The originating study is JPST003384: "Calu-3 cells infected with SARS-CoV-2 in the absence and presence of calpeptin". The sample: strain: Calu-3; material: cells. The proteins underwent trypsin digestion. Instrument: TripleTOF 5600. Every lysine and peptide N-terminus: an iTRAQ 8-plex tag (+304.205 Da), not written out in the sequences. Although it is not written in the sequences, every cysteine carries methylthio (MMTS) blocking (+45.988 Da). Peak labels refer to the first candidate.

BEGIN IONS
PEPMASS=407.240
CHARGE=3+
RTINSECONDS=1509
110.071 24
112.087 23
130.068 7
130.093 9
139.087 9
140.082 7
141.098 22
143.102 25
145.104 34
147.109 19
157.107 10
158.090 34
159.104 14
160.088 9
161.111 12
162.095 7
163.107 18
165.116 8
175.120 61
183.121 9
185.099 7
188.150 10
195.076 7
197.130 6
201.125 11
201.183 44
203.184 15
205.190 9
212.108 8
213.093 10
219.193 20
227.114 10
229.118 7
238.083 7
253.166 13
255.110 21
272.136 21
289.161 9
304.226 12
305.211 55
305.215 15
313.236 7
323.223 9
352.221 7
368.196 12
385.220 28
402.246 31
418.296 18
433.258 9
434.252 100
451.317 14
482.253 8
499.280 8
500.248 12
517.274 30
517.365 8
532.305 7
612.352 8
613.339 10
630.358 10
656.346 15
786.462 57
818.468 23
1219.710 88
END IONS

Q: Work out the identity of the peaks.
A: imm(R-NH3) at 112.087, y1-NH3 at 158.090, y1 at 175.120, y2-NH3 at 272.136, y2 at 289.161, whole tag at 305.211, b3^2 at 352.221, y3-NH3 at 385.220, y3 at 402.246, b1 at 434.252, y4-NH3 at 500.248, y4 at 517.274, y5-NH3 at 656.346, y6 at 786.462, b4 at 818.468, precursor at 1219.710

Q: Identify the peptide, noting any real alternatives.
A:
1. EIRDINR: 0.98

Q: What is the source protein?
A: Annexin A1 (ANXA1, P04083), residues 148 to 154 (shared; other genes: 1).